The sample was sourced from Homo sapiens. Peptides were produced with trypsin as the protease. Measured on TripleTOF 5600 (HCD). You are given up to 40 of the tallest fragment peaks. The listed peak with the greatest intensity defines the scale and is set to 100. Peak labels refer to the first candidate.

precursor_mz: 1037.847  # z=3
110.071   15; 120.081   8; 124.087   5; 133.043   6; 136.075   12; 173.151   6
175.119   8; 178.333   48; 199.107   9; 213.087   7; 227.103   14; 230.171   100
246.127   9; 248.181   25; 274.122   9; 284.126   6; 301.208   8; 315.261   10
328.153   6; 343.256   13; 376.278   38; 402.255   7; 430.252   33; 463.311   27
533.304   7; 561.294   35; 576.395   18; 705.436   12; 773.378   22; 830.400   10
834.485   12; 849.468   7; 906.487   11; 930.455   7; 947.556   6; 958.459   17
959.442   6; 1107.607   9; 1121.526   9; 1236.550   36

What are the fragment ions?
* 133.04 = imm(C(cam))
* 136.08 = imm(Y)
* 199.11 = internal PE-CO
* 213.09 = internal PD
* 227.10 = internal PE
* 230.17 = whole tag
* 246.13 = internal LC[Carbamidomethyl]-CO
* 274.12 = internal LC[Carbamidomethyl]
* 301.21 = b1
* 328.15 = internal PET
* 376.28 = y1
* 402.26 = a2
* 430.25 = b2
* 463.31 = y2
* 533.30 = a3
* 561.29 = b3
* 576.40 = y3
* 705.44 = y4
* 773.38 = b5
* 830.40 = b6
* 834.49 = y5
* 930.46 = a7
* 947.56 = y6
* 958.46 = b7
* 1107.61 = y7
* 1121.53 = b8
* 1236.55 = b9

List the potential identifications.
* [TMT6plex]-AEMPDGQYDPETGTGLLC[Carbamidomethyl]IEELSK[TMT6plex], probability 99%